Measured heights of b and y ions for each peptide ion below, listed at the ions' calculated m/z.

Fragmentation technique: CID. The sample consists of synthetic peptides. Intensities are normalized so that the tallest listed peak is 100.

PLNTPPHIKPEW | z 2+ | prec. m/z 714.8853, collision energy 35
ion at 211.144, 3 [b(2)] | ion at 325.187, 11 [b(3)] |
ion at 334.140, 1 [y(2)] | ion at 379.203, 1 [b(7) 2+] |
ion at 405.219, 2 [y(6) 2+] | ion at 426.235, 16 [b(4)] |
ion at 431.193, 38 [y(3)] | ion at 453.745, 2 [y(7) 2+] |
ion at 499.793, 2 [b(9) 2+] | ion at 502.272, 18 [y(8) 2+] |
ion at 523.287, 3 [b(5)] | ion at 548.319, 4 [b(10) 2+] |
ion at 552.795, 2 [y(9) 2+] | ion at 559.287, 32 [y(4)] |
ion at 609.817, 14 [y(10) 2+] | ion at 612.840, 48 [b(11) 2+] |
ion at 620.340, 3 [b(6)] | ion at 666.359, 7 [y(11) 2+] |
ion at 672.372, 11 [y(5)] | ion at 757.399, 11 [b(7)] |
ion at 809.430, 9 [y(6)] | ion at 870.483, 43 [b(8)] |
ion at 906.483, 15 [y(7)] | ion at 998.578, 71 [b(9)] |
ion at 1003.536, 100 [y(8)] | ion at 1095.631, 3 [b(10)] |
ion at 1104.584, 15 [y(9)] | ion at 1218.627, 14 [y(10)] |
ion at 1224.674, 5 [b(11)] | ion at 1331.711, 1 [y(11)]

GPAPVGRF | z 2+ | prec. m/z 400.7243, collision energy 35
ion at 155.081, 22 [b(2)] | ion at 166.086, 4 [y(1)] |
ion at 226.119, 42 [b(3)] | ion at 288.169, 37 [y(5) 2+] |
ion at 318.185, 4 [b(7) 2+] | ion at 323.171, 2 [b(4)] |
ion at 323.687, 24 [y(6) 2+] | ion at 372.214, 2 [y(7) 2+] |
ion at 379.209, 9 [y(3)] | ion at 422.240, 4 [b(5)] |
ion at 478.277, 6 [y(4)] | ion at 479.261, 2 [b(6)] |
ion at 575.330, 100 [y(5)] | ion at 635.362, 3 [b(7)] |
ion at 646.367, 15 [y(6)]

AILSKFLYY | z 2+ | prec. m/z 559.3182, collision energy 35
ion at 182.081, 18 [y(1)] | ion at 185.128, 18 [b(2)] |
ion at 298.213, 11 [b(3)] | ion at 345.145, 40 [y(2)] |
ion at 367.200, 1 [y(5) 2+] | ion at 385.245, 6 [b(4)] |
ion at 458.229, 4 [y(3)] | ion at 467.258, 26 [y(7) 2+] |
ion at 468.781, 7 [b(8) 2+] | ion at 513.340, 7 [b(5)] |
ion at 523.800, 1 [y(8) 2+] | ion at 605.297, 8 [y(4)] |
ion at 660.408, 3 [b(6)] | ion at 733.392, 9 [y(5)] |
ion at 773.492, 50 [b(7)] | ion at 820.424, 39 [y(6)] |
ion at 933.508, 100 [y(7)] | ion at 936.555, 75 [b(8)]

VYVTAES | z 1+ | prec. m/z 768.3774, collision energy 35
ion at 235.092, 2 [y(2)] | ion at 263.139, 2 [b(2)] |
ion at 362.207, 3 [b(3)] | ion at 407.177, 16 [y(4)] |
ion at 463.255, 9 [b(4)] | ion at 506.246, 18 [y(5)] |
ion at 534.292, 45 [b(5)] | ion at 663.335, 100 [b(6)]

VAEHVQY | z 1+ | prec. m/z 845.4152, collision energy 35
ion at 310.140, 2 [y(2)] | ion at 409.208, 9 [y(3)] |
ion at 437.214, 32 [b(4)] | ion at 536.283, 100 [b(5)] |
ion at 546.267, 16 [y(4)] | ion at 664.341, 70 [b(6)] |
ion at 675.310, 8 [y(5)] | ion at 746.347, 2 [y(6)]

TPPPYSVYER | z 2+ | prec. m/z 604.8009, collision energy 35
ion at 199.108, 3 [b(2)] | ion at 296.160, 1 [b(3)] |
ion at 457.224, 3 [y(7) 2+] | ion at 505.751, 100 [y(8) 2+] |
ion at 554.277, 17 [y(9) 2+] | ion at 653.325, 1 [y(5)] |
ion at 816.389, 1 [y(6)] | ion at 913.441, 8 [y(7)] |
ion at 1010.494, 31 [y(8)]

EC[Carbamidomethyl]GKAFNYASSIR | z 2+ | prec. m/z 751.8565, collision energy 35
ion at 288.203, 7 [y(2)] | ion at 290.081, 7 [b(2)] |
ion at 347.102, 5 [b(3)] | ion at 348.687, 9 [y(6) 2+] |
ion at 375.235, 12 [y(3)] | ion at 404.176, 11 [b(7) 2+] |
ion at 462.267, 21 [y(4)] | ion at 475.197, 5 [b(4)] |
ion at 479.243, 5 [y(8) 2+] | ion at 485.708, 7 [b(8) 2+] |
ion at 514.762, 9 [y(9) 2+] | ion at 521.227, 5 [b(9) 2+] |
ion at 533.304, 44 [y(5)] | ion at 546.234, 12 [b(5)] |
ion at 564.743, 9 [b(10) 2+] | ion at 578.809, 19 [y(10) 2+] |
ion at 607.320, 56 [y(11) 2+] | ion at 608.259, 18 [b(11) 2+] |
ion at 664.801, 11 [b(12) 2+] | ion at 687.335, 77 [y(12) 2+] |
ion at 693.302, 12 [b(6)] | ion at 696.367, 39 [y(6)] |
ion at 807.345, 4 [b(7)] | ion at 810.410, 33 [y(7)] |
ion at 957.479, 63 [y(8)] | ion at 970.409, 4 [b(8)] |
ion at 1028.516, 100 [y(9)] | ion at 1041.446, 9 [b(9)] |
ion at 1128.478, 4 [b(10)] | ion at 1156.611, 9 [y(10)] |
ion at 1213.632, 23 [y(11)] | ion at 1215.510, 2 [b(11)] |
ion at 1328.594, 19 [b(12)] | ion at 1373.663, 4 [y(12)]

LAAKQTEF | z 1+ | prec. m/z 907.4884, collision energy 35
ion at 384.261, 9 [b(4)] | ion at 512.319, 30 [b(5)] |
ion at 524.235, 4 [y(4)] | ion at 613.367, 23 [b(6)] |
ion at 652.330, 22 [y(5)] | ion at 723.367, 29 [y(6)] |
ion at 742.409, 100 [b(7)] | ion at 794.404, 2 [y(7)]

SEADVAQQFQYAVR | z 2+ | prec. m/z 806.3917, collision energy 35
ion at 274.187, 8 [y(2)] | ion at 288.119, 4 [b(3)] |
ion at 345.224, 20 [y(3)] | ion at 403.146, 10 [b(4)] |
ion at 456.240, 6 [y(7) 2+] | ion at 502.214, 21 [b(5)] |
ion at 508.288, 52 [y(4)] | ion at 520.270, 1 [y(8) 2+] |
ion at 555.788, 14 [y(9) 2+] | ion at 573.251, 17 [b(6)] |
ion at 605.322, 3 [y(10) 2+] | ion at 636.346, 36 [y(5)] |
ion at 662.836, 4 [y(11) 2+] | ion at 698.354, 20 [y(12) 2+] |
ion at 701.310, 14 [b(7)] | ion at 783.415, 57 [y(6)] |
ion at 829.369, 16 [b(8)] | ion at 911.473, 55 [y(7)] |
ion at 976.437, 17 [b(9)] | ion at 1039.532, 68 [y(8)] |
ion at 1104.496, 24 [b(10)] | ion at 1110.569, 100 [y(9)] |
ion at 1209.637, 12 [y(10)] | ion at 1267.559, 18 [b(11)] |
ion at 1324.664, 5 [y(11)] | ion at 1338.596, 11 [b(12)] |
ion at 1395.702, 1 [y(12)] | ion at 1437.664, 23 [b(13)]

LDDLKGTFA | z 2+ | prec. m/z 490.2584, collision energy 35
ion at 229.118, 39 [b(2)] | ion at 237.123, 17 [y(2)] |
ion at 262.147, 4 [y(5) 2+] | ion at 338.171, 4 [y(3)] |
ion at 344.145, 22 [b(3)] | ion at 376.203, 6 [y(7) 2+] |
ion at 395.193, 17 [y(4)] | ion at 433.716, 22 [y(8) 2+] |
ion at 445.735, 100 [b(8) 2+] | ion at 457.229, 22 [b(4)] |
ion at 523.287, 24 [y(5)] | ion at 585.324, 15 [b(5)] |
ion at 636.372, 13 [y(6)] | ion at 642.346, 4 [b(6)] |
ion at 743.393, 20 [b(7)] | ion at 751.398, 94 [y(7)] |
ion at 866.425, 24 [y(8)] | ion at 890.462, 13 [b(8)]

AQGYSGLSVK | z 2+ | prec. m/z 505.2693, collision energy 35
ion at 147.113, 1 [y(1)] | ion at 200.103, 25 [b(2)] |
ion at 246.181, 3 [y(2)] | ion at 257.124, 3 [b(3)] |
ion at 333.213, 8 [y(3)] | ion at 420.188, 6 [b(4)] |
ion at 446.297, 1 [y(4)] | ion at 469.751, 6 [y(9) 2+] |
ion at 590.351, 17 [y(6)] | ion at 677.325, 3 [b(7)] |
ion at 753.414, 7 [y(7)] | ion at 764.357, 1 [b(8)] |
ion at 810.436, 100 [y(8)] | ion at 863.426, 4 [b(9)]

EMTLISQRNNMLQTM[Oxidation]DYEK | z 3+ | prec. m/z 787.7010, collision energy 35
ion at 261.090, 3 [b(2)] | ion at 276.155, 5 [y(2)] |
ion at 277.626, 1 [y(4) 2+] | ion at 351.144, 2 [y(5) 2+] |
ion at 362.138, 3 [b(3)] | ion at 439.219, 7 [y(3)] |
ion at 465.697, 4 [y(7) 2+] | ion at 475.222, 5 [b(4)] |
ion at 480.253, 2 [b(8) 2+] | ion at 522.239, 4 [y(8) 2+] |
ion at 537.274, 5 [b(9) 2+] | ion at 554.246, 5 [y(4)] |
ion at 587.760, 4 [y(9) 2+] | ion at 588.306, 12 [b(5)] |
ion at 594.296, 3 [b(10) 2+] | ion at 644.781, 1 [y(10) 2+] |
ion at 659.816, 15 [b(11) 2+] | ion at 675.338, 9 [b(6)] |
ion at 701.281, 19 [y(5)] | ion at 716.358, 10 [b(12) 2+] |
ion at 779.853, 34 [y(12) 2+] | ion at 780.387, 13 [b(13) 2+] |
ion at 802.329, 27 [y(6)] | ion at 803.397, 5 [b(7)] |
ion at 830.911, 2 [b(14) 2+] | ion at 843.882, 15 [y(13) 2+] |
ion at 887.398, 100 [y(14) 2+] | ion at 904.429, 4 [b(15) 2+] |
ion at 930.387, 36 [y(7)] | ion at 943.940, 58 [y(15) 2+] |
ion at 959.498, 2 [b(8)] | ion at 961.942, 3 [b(16) 2+] |
ion at 1000.482, 21 [y(16) 2+] | ion at 1043.471, 25 [y(8)] |
ion at 1051.006, 9 [y(17) 2+] | ion at 1073.541, 5 [b(9)] |
ion at 1107.995, 5 [b(18) 2+] | ion at 1116.526, 3 [y(18) 2+] |
ion at 1174.512, 3 [y(9)] | ion at 1187.584, 4 [b(10)] |
ion at 1288.555, 2 [y(10)] | ion at 1318.624, 3 [b(11)] |
ion at 1431.708, 1 [b(12)]

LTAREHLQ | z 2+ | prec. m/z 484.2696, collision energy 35
ion at 147.076, 1 [y(1)] | ion at 215.139, 6 [b(2)] |
ion at 260.160, 8 [y(2)] | ion at 354.693, 17 [b(6) 2+] |
ion at 377.204, 4 [y(6) 2+] | ion at 397.219, 38 [y(3)] |
ion at 411.235, 100 [b(7) 2+] | ion at 427.728, 9 [y(7) 2+] |
ion at 442.277, 2 [b(4)] | ion at 571.320, 3 [b(5)] |
ion at 682.363, 1 [y(5)] | ion at 708.379, 36 [b(6)] |
ion at 753.400, 7 [y(6)] | ion at 821.463, 13 [b(7)] |
ion at 854.448, 2 [y(7)]